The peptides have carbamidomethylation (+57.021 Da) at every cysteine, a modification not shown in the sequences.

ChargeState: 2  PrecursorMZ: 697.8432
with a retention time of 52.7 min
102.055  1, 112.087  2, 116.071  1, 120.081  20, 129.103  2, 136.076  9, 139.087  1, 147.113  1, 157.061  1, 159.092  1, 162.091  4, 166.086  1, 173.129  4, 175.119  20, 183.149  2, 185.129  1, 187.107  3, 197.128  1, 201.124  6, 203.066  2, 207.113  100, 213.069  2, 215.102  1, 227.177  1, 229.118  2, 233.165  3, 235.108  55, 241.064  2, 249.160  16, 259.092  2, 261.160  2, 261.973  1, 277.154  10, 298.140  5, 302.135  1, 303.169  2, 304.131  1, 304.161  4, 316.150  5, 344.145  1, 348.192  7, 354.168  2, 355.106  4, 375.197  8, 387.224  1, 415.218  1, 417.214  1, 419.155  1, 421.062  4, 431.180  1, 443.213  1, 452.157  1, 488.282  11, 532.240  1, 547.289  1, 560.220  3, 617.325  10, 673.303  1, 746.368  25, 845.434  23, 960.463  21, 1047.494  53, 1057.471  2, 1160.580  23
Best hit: SFLSDVEELAER
Chance of being right: 99%
Lower-ranked matches: none in contention
Modifications: none | Explained intensity: 84% | Backbone bonds with an ion: 10 of 11 | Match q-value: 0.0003 | Measured neutral mass: 1393.672 Da
Peaks accounted for:
102.055  1 = imm E, 112.087  2 = imm R-NH3, 116.071  1 = ?, 120.081  20 = imm F, 129.103  2 = ?, 136.076  9 = ?, 139.087  1 = ?, 147.113  1 = ?, 157.061  1 = ?, 159.092  1 = ?, 162.091  4 = ?, 166.086  1 = ?, 173.129  4 = int LS-CO, 175.119  20 = y1, 183.149  2 = ?, 185.129  1 = int LA, 187.107  3 = int DV-CO, 197.128  1 = ?, 201.124  6 = int LS, 203.066  2 = int SD, 207.113  100 = a2, 213.069  2 = ?, 215.102  1 = int DV, 227.177  1 = ?, 229.118  2 = int VE, 233.165  3 = int FL-CO, 235.108  55 = b2, 241.064  2 = ?, 249.160  16 = ?, 259.092  2 = int EE, 261.160  2 = int FL, 261.973  1 = ?, 277.154  10 = ?, 298.140  5 = int LSD-H2O, 302.135  1 = int SDV, 303.169  2 = ?, 304.131  1 = ?, 304.161  4 = y2, 316.150  5 = int LSD, 344.145  1 = int DVE, 348.192  7 = b3, 354.168  2 = ?, 355.106  4 = ?, 375.197  8 = y3, 387.224  1 = ?, 415.218  1 = int LSDV, 417.214  1 = b4-H2O, 419.155  1 = ?, 421.062  4 = ?, 431.180  1 = int SDVE, 443.213  1 = int EELA, 452.157  1 = ?, 488.282  11 = y4, 532.240  1 = b5-H2O, 547.289  1 = ?, 560.220  3 = ?, 617.325  10 = y5, 673.303  1 = ?, 746.368  25 = y6, 845.434  23 = y7, 960.463  21 = y8, 1047.494  53 = y9, 1057.471  2 = ?, 1160.580  23 = y10

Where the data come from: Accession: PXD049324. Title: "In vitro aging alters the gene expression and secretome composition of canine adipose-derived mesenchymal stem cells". This one is from Canis lupus familiaris. The proteins were cleaved with trypsin. MS/MS acquired on Q Exactive Plus.